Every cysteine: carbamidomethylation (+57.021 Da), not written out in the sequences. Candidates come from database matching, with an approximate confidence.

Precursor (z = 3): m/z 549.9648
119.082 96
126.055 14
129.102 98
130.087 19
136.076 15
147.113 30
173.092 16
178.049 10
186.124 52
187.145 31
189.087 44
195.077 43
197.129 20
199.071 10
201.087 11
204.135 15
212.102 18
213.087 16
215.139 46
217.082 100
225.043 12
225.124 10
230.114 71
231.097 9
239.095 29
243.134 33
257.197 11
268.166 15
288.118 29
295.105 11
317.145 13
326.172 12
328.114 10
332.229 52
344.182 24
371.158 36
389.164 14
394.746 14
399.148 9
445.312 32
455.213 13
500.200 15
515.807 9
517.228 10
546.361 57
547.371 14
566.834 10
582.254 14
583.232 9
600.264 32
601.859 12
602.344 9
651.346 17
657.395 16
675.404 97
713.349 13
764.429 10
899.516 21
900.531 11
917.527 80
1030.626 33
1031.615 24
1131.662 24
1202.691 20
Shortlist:
  TQSEATLEIETLGKK	99%
PTMs: none; Chemical formula: C70H122N18O27; Theoretical neutral mass: 1646.8727 Da; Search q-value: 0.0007
Annotation: y1-H2O at 129.10; y1-NH3 at 130.09; y1 at 147.11; internal AT at 173.09; internal GK at 186.12; internal TL-CO at 187.15; internal SE-CO at 189.09; internal TL-H2O at 197.13; internal SE-H2O at 199.07; internal EA at 201.09; b2-H2O at 212.10; b2-NH3 at 213.09; internal TL at 215.14; internal SE at 217.08; internal LE-H2O at 225.12; b2 at 230.11; internal ET at 231.10; internal LE at 243.13; y2-H2O at 257.20; internal SEA at 288.12; b3 at 317.15; internal TLE-H2O at 326.17; y3 at 332.23; internal TLE at 344.18; internal SEAT at 389.16; y7++ at 394.75; y4 at 445.31; b5-NH3 at 500.20; y9++ at 515.81; b5 at 517.23; y5 at 546.36; b6-H2O at 600.26; y11++ at 601.86; y6-H2O at 657.40; y6 at 675.40; b7-H2O at 713.35; y8-H2O at 899.52; y8 at 917.53; y9 at 1030.63; y10 at 1131.66; y11 at 1202.69

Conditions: In terms of species, the sample is from Mus musculus. Conditions of this sample: strain: C57BL/6; material: testis extract; genotype: Mael knockout; time: 3 months of age; treatment: anti-ORF1p immunoprecipitation; extract: 300 mM KCl wash; rnase treatment: none. The proteins were cleaved with trypsin. Instrument: Q Exactive; fragmentation: HCD.